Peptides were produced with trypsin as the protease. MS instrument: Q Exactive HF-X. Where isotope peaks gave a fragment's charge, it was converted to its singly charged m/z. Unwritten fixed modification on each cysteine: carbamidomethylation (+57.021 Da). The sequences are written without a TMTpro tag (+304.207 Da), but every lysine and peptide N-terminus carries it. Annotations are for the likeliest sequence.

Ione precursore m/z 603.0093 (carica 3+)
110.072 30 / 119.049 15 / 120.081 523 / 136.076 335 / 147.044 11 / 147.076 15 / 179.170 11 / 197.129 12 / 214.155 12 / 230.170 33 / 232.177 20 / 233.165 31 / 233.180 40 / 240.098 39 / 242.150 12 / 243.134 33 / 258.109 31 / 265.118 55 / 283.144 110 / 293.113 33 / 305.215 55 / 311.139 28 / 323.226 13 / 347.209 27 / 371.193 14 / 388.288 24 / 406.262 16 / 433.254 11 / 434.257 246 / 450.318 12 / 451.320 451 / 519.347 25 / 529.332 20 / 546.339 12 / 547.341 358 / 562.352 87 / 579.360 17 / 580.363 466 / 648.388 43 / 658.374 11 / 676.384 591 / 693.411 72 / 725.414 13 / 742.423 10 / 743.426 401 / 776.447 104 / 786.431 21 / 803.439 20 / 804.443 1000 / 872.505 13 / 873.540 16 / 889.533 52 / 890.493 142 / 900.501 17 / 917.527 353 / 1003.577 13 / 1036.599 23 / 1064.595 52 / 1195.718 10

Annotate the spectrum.
y1 (451.320); y2 (580.363); y3 (743.426); y4 (890.493); y5 (1003.577); b1 (434.257); b2 (547.341); b3 (676.384); b4 (804.443); b5 (917.527); b6 (1064.595); y2-H2O (562.352); y3-H2O (725.414); b2-H2O (529.332); b3-H2O (658.374); b4-H2O (786.431); b5-NH3 (900.501); a1 (406.262); a2 (519.347); a3 (648.388); a4 (776.447); a5 (889.533); a6 (1036.599); int(QL-CO) (214.155); int(EQ-H2O) (240.098); int(QL) (242.150); int(LE) (243.134); int(EQ) (258.109); int(YE-CO) (265.118); int(FY-CO) (283.144); int(YE) (293.113); int(FY) (311.139); int(LEQ) (371.193); immonium F (120.081); immonium Y (136.076); cleaved tag (305.215)

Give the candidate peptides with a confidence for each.
1. ELEQLFYEK - 0.99